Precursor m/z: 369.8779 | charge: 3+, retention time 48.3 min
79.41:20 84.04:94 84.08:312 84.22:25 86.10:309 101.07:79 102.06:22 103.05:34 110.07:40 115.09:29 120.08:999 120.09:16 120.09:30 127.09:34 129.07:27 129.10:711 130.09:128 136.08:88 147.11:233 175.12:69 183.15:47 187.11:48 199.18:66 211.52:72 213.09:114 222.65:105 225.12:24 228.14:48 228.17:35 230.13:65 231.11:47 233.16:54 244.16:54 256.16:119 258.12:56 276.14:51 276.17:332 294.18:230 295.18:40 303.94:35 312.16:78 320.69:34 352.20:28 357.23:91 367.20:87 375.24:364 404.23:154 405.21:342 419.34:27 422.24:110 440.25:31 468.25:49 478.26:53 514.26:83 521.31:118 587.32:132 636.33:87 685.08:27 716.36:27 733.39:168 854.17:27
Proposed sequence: FKVPDVQFK, 99%
Mods: none
Monoisotopic mass: 1106.6124 Da
Bond coverage: 7 of 8
From protein: AHNAK nucleoprotein (Ahnak, E9Q616)
Position in protein: 4285-4293
Explained peaks:
* 147.11 = y1
* 294.18 = y2
* 422.24 = y3
* 521.31 = y4
* 636.33 = y5
* 733.39 = y6
* 367.20 = y6^2+
* 276.17 = b2
* 375.24 = b3
* 587.32 = b5
* 129.10 = y1-18
* 130.09 = y1-17
* 404.23 = y3-18
* 405.21 = y3-17
* 716.36 = y6-17
* 357.23 = b3-18
* 228.14 = b4-17^2+
* 213.09 = int. PD
* 228.17 = int. KV
* 276.14 = int. QF
* 312.16 = int. VPD
* 440.25 = int. KVPD
* 84.04 = immonium Q-17
* 84.08 = immonium K-17
* 101.07 = immonium Q
* 120.08 = immonium F

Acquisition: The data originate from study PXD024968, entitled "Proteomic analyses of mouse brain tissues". The origin of the sample is Mus musculus. Tissue proteins run briefly into an SDS-PAGE gel, single band excised, trypsin digested; label-free shotgun LC-MS/MS on a Q Exactive HF; Mascot search against mouse SwissProt. The proteins underwent trypsin digestion. Measured on Q Exactive HF (HCD).